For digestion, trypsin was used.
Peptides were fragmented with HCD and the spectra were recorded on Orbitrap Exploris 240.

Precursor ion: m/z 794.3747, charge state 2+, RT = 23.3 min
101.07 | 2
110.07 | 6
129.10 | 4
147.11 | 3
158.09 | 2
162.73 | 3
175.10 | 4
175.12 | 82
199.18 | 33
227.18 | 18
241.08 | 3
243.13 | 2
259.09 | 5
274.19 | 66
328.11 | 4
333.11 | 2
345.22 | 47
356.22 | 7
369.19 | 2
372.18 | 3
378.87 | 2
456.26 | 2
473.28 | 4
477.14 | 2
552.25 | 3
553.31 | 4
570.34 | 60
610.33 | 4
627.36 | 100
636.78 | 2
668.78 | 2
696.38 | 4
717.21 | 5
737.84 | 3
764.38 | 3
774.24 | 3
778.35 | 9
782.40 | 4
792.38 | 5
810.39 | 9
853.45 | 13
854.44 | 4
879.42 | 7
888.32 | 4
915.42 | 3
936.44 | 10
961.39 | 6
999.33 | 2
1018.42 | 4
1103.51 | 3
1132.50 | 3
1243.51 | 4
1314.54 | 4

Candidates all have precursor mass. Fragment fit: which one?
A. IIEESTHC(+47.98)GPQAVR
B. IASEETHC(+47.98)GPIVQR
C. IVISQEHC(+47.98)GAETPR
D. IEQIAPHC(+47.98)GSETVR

The answer is IIEESTHC(+47.98)GPQAVR, option A. b and y ions matched in the spectrum: 15 for A, 2 for B, 2 for C and 5 for D.

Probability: 0.90
Fragment annotation:
y1 175.12
y2 274.19
y3 345.22
y4 473.28
y5 570.34
y6 627.36
y7 778.35
y8 915.42
y10++ 552.25
y13++ 737.84
b2 227.18
b3 356.22
b7 810.39
b8 961.39
b9 1018.42
y1-NH3 158.09
y5-NH3 553.31
y6-NH3 610.33
b7-H2O 792.38
a2 199.18
a7 782.40
int. EE-H2O 241.08
int. IE 243.13
int. EE 259.09
int. IEE 372.18
int. STHC(+47.98) 477.14
imm Q 101.07
imm H 110.07